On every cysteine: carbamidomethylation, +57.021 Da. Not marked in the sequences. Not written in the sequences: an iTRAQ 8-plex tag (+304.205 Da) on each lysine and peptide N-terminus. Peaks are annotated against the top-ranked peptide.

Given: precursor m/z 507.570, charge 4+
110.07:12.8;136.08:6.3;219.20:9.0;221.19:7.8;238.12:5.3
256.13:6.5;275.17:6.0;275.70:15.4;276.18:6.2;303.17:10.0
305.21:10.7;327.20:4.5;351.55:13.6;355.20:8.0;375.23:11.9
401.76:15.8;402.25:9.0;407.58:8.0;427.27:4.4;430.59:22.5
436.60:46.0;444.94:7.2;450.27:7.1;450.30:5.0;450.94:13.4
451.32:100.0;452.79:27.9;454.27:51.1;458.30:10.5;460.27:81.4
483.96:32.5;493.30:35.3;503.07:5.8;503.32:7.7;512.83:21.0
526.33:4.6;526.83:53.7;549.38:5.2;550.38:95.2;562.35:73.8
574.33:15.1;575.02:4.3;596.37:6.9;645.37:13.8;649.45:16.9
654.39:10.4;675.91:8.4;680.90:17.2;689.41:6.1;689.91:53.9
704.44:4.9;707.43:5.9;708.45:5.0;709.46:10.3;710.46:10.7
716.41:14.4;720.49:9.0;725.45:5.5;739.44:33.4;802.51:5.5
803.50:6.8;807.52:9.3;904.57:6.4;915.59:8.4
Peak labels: y1+ +K = 451.32 | y2+ +V = 550.38 | y2++ = 275.70 | y3+ +V = 649.45 | y4+ +A = 720.49 | y5+ +S = 807.52 | y6+ +P = 904.57 | y6++ = 452.79 | b4+ = 802.51 | b4++ = 401.76 | b5+ +L = 915.59 | b5++ = 458.30 | b6++ +H = 526.83 | b6+++ = 351.55 | b7++ +A = 562.35 | b7+++ = 375.23 | b8+++ +P = 407.58 | b9++ +S = 654.39 | b9+++ = 436.60 | b10++ +A = 689.91 | b10+++ = 460.27 | b11++ +V = 739.44 | b11+++ = 493.30 | b10-H2O++ = 680.90 | precursor-H2O++++ = 503.07 | internal APS-H2O = 238.12 | internal APS = 256.13 | internal PSAV = 355.20 | imm(H) = 110.07 | precursor-H2O++++ isotope = 503.32
Best hit: RLIDLHAPSAVVK
Assignment confidence: 99%
Other possibilities: nothing close
Elemental formula: C78[13C]14H159N25[15N]2O23; Monoisotopic mass: 2026.2513 Da; Matched intensity: 69%; Backbone bonds with an ion: 9 of 12; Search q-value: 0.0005; Protein match: Small ribosomal subunit protein uS10 domain-containing protein (PTTT1_LOCUS33164, A0A8J9X5R5); Residues: 89-101; Protein's organism: Phaeodactylum tricornutum

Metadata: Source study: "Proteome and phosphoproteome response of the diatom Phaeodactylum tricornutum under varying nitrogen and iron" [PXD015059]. The analysed material came from Phaeodactylum tricornutum. Conditions of this sample: material: cells. Proteolysis: trypsin. Measurements were performed with LTQ Orbitrap Velos as the instrument.